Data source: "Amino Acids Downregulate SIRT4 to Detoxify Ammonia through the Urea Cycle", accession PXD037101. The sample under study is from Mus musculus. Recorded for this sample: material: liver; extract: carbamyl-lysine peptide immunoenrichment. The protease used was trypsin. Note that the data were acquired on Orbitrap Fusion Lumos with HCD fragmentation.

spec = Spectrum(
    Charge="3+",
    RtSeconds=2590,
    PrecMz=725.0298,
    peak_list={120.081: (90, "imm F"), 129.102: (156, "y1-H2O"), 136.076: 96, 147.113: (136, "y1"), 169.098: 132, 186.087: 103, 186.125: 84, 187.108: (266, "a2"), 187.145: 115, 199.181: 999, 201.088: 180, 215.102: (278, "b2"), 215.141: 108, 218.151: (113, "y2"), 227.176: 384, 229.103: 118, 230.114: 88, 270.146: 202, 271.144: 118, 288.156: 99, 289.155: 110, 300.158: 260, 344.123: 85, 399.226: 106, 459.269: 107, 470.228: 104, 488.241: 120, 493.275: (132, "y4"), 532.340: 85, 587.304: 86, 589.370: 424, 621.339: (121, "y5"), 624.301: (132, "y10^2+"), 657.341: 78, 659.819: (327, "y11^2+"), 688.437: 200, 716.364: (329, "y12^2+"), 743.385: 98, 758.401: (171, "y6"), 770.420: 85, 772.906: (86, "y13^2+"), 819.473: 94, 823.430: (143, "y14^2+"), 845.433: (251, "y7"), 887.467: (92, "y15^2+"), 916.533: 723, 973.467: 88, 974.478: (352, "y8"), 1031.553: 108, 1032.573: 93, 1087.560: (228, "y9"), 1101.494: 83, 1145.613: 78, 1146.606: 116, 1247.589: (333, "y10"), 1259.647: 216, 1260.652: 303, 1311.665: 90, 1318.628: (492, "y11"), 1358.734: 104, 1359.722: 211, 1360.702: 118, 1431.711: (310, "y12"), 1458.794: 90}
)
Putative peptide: VDGQQTIIAC[+57.0215]IESHQFQAK, probability 99%
PTMs: carbamidomethylation on C10; Mass error: +1.9 ppm; Protein match: F-actin-capping protein subunit alpha-2 (Capza2, P47754); Residues: 148-166; Order not fixed by the main ion series: V1-D2, G3-Q4, F16-Q17